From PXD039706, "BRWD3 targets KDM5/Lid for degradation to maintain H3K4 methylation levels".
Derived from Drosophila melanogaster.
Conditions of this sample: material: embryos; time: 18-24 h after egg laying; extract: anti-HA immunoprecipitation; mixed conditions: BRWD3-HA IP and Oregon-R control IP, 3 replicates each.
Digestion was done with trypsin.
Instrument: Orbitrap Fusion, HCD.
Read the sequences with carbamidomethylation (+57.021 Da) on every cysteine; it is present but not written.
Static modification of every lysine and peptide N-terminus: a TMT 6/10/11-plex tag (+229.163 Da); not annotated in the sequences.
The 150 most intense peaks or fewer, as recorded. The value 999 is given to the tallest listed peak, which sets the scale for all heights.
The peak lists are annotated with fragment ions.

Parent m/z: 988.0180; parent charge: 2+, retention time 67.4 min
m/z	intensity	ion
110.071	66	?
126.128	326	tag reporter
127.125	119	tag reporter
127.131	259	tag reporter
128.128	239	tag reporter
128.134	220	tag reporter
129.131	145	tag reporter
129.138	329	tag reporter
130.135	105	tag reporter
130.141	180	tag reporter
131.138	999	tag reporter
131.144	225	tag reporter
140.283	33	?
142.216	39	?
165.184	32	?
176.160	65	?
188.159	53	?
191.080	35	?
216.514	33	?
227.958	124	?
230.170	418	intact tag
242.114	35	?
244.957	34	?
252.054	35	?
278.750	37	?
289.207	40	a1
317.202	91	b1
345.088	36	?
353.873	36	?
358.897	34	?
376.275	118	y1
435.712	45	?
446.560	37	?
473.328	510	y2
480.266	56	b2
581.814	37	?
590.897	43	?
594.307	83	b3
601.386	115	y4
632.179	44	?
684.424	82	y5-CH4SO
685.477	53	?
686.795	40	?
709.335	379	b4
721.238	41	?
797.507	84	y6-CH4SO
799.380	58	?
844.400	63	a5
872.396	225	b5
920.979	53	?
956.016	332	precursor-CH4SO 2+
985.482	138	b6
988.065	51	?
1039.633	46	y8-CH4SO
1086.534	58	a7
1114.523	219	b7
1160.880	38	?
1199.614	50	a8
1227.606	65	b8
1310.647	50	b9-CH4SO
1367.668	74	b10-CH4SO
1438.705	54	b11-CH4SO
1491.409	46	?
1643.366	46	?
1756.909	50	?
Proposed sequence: SYNDYLELM(+15.99)GAPK [near certain, 99%]
Chemical formula: C83[13C]8H141N17[15N]2O27S
Theoretical neutral mass: 1974.0174 Da
Mass error: +2.0 ppm
Explained intensity: 82%
Stretches of unproven order: G10-A11